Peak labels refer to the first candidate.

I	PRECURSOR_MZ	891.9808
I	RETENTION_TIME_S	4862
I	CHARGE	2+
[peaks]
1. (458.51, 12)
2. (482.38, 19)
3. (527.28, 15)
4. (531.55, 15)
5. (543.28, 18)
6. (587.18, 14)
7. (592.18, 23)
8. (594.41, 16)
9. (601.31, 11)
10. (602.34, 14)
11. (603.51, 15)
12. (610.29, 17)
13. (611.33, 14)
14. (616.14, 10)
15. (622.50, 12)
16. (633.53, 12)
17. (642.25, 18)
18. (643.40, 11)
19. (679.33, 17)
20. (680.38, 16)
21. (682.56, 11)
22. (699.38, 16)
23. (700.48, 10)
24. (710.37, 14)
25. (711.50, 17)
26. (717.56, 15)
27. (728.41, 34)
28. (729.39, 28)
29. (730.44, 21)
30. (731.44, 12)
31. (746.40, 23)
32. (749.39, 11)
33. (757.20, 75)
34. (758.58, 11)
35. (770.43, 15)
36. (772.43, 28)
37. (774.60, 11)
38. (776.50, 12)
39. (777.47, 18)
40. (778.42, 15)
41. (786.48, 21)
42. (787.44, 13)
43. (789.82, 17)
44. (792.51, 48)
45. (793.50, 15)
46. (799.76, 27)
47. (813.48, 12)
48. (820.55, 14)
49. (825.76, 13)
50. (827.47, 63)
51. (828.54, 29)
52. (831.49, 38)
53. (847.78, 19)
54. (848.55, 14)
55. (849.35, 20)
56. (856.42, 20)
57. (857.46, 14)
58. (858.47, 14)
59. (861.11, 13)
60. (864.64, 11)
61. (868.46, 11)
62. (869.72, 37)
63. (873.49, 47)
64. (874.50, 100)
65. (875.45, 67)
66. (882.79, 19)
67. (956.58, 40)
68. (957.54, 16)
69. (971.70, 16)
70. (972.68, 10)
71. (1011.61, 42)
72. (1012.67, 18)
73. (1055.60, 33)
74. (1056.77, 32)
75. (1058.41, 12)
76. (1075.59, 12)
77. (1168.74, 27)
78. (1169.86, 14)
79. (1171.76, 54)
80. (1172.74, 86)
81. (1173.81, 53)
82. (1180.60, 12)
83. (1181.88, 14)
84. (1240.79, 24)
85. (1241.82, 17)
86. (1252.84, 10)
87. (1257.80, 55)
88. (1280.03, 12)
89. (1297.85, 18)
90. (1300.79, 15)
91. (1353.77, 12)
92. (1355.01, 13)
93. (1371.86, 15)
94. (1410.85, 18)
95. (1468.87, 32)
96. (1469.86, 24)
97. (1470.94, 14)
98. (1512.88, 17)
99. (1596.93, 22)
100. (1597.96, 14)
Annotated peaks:
827.47 b7+
1011.61 b9+
956.58 y9+
728.41 b6+
1055.60 y10+
1468.87 b13+
828.54 b7+ iso1
772.43 y7+
1168.74 y11+
1469.86 b13+ iso1
1596.93 b14+
1012.67 b9+ iso1
1297.85 y12+
1410.85 y13+
543.28 y5+
957.54 y9+ iso1
710.37 b6-H2O+
1597.96 b14+ iso1
1169.86 y11+ iso1
1353.77 b12+
868.46 y8-NH3+
Candidate sequences:
1. KEDLEIVAINDLDKPA (confident, 99%)
Mods: none
Formula: C78H131N19O28
Calculated mass: 1781.9411 Da
Error: +3.3 ppm
Cleavages seen: 10 of 15
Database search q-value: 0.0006
Protein's organism: Myxococcus xanthus
Order not fixed by the main ion series: K1-D3, A8-I9, N10-D11, P15-A16

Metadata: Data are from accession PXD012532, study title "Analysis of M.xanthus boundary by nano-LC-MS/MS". Source species: Myxococcus xanthus DK 1622. The sample: strain: DK1622; material: colony cells from interaction zone; medium: CTT agar (1.5%); pairing: wild type with wild type (non-boundary); genotype: wild type. The sample was digested using trypsin. Acquisition details: instrument LTQ Orbitrap Velos, fragmentation CID. Fragment tolerance: 0.5 m/z.